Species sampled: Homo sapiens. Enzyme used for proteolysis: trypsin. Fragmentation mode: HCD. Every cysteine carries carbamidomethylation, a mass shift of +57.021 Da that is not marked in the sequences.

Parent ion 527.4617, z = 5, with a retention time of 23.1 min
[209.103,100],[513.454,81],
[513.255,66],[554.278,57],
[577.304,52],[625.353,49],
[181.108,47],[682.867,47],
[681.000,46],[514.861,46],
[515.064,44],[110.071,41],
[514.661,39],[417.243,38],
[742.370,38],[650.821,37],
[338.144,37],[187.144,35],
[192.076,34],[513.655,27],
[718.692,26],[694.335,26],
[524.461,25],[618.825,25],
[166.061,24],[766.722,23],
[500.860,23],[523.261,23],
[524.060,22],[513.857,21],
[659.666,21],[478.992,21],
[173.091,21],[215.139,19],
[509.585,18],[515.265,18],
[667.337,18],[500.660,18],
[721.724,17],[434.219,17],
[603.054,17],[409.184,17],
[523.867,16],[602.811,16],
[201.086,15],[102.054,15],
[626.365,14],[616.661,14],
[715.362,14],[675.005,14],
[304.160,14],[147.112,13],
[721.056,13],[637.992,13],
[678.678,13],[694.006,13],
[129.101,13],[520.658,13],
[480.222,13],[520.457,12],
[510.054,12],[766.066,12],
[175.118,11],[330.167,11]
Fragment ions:
175.12: y1 +R
304.16: y2 +E
417.24: y3 +L
577.30: y9^2
650.82: y10^2 +M(+15.99)
434.22: y10^3
509.59: y12^3 +PE
637.99: y16^3
681.00: y17^3 +E
718.69: y18^3 +L
742.37: y19^3 +A
766.07: y20^3 +A
513.26: y22^5 +HE
209.10: b2 +AH
338.14: b3 +E
409.18: b4 +A
480.22: b5 +A
554.28: b11^2
602.81: b12^2 +P
667.34: b13^2 +E
694.01: b19^3
618.83: y10-CH4SO^2
181.11: a2
514.66: prec-CH4SO^5
523.87: prec-H2O^5
524.06: prec-NH3^5
173.09: internal-EA-CO
201.09: internal-EA
102.05: E immonium
110.07: H immonium
513.45: y22^5 isotope
513.66: y22^5 2nd isotope
513.86: y22^5 3rd isotope
514.86: prec-CH4SO^5 isotope
515.06: prec-CH4SO^5 2nd isotope
515.27: prec-CH4SO^5 3rd isotope
694.34: b19^3 isotope
Hits:
1. AHEAALEARASPEM(+15.99)SDRIQHLER (prob. 99%)
Modified residues: oxidation on M14 | Calculated monoisotopic mass: 2632.2776 Da | Error: -2.1 ppm | Order not fixed by the main ion series: A8-S11, S15-Q19